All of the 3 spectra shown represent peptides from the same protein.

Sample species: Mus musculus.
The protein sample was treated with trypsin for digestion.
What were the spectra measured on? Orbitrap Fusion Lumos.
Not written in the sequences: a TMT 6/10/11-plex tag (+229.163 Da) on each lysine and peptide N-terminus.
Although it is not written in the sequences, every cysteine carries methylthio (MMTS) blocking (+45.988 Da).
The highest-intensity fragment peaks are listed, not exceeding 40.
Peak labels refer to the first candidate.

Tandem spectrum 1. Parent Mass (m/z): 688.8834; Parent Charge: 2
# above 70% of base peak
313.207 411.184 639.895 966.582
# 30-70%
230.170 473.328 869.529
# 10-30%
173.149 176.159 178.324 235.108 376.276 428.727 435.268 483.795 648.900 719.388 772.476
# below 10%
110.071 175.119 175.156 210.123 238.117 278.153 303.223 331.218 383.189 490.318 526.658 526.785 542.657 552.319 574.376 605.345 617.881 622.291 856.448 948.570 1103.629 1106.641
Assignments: intact tag at 230.170, y(1)+ at 376.276, a(1)+ at 383.189, b(1)+ at 411.184, y(6)++ at 435.268, y(2)+ at 473.328, y(7)++ at 483.795, y(3)+ at 574.376, precursor-H3PO4++ at 639.895, y(5)+ at 772.476, y(6)+ at 869.529, y(7)-H2O+ at 948.570, y(7)+ at 966.582
Peptide matches:
1. T(+79.97)PPPTTPK, 99%

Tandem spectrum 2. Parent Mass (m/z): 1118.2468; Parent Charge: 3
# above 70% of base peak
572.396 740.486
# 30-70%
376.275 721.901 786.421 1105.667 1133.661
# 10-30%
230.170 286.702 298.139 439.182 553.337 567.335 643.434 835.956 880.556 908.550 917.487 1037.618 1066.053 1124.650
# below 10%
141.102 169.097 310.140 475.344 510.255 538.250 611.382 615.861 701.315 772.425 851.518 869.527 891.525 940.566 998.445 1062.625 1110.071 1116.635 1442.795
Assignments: int. PA-CO at 141.102, int. PA at 169.097, intact tag at 230.170, y(3)++ at 286.702, int. PAE at 298.139, int. PPD at 310.140, y(1)+ at 376.275, int. PPDE at 439.182, y(2)+ at 475.344, int. PPDEV at 538.250, b(10)++ at 567.335, y(3)+ at 572.396, b(4)+ at 611.382, b(11)++ at 615.861, y(4)+ at 643.434, int. PPDEVY at 701.315, b(13)++ at 721.901, y(5)+ at 740.486, b(14)++ at 786.421, b(15)++ at 835.956, y(6)-H2O+ at 851.518, y(6)+ at 869.527, a(7)+ at 880.556, b(7)-NH3+ at 891.525, b(7)+ at 908.550, b(16)++ at 917.487, y(7)+ at 940.566, y(8)+ at 1037.618, b(9)+ at 1062.625, b(19)-H3PO4++ at 1066.053, a(10)+ at 1105.667, b(10)-NH3+ at 1116.635, y(9)+ at 1124.650, b(10)+ at 1133.661, b(13)+ at 1442.795
Peptide matches:
1. GPARPSLPGAPPDEVYLS(+79.97)DSPAEPAPVK, 95%

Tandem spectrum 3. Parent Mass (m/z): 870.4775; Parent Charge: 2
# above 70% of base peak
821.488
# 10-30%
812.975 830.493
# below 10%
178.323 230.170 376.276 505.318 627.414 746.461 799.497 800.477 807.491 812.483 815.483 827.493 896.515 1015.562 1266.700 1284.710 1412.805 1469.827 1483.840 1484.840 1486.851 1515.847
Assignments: intact tag at 230.170, y(1)+ at 376.276, y(2)+ at 505.318, b(3)+ at 627.414, y(4)+ at 746.461, a(5)+ at 799.497, y(5)-H3PO4+ at 815.483, precursor-H3PO4++ at 821.488, b(5)+ at 827.493, b(6)-H3PO4+ at 896.515, y(7)-H3PO4+ at 1015.562, b(9)-H3PO4+ at 1266.700
Peptide matches:
1. LQRAES(+79.97)LQEK, 99%

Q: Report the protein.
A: Synaptopodin 2-like protein (Synpo2l, Q8BWB1).

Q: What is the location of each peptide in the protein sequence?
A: GPARPSLPGAPPDEVYLSDSPAEPAPVK (158-185), LQRAESLQEK (256-265), TPPPTTPK (710-717).

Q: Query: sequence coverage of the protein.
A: The peptides cover 46 of the 975 residues, i.e. 5%.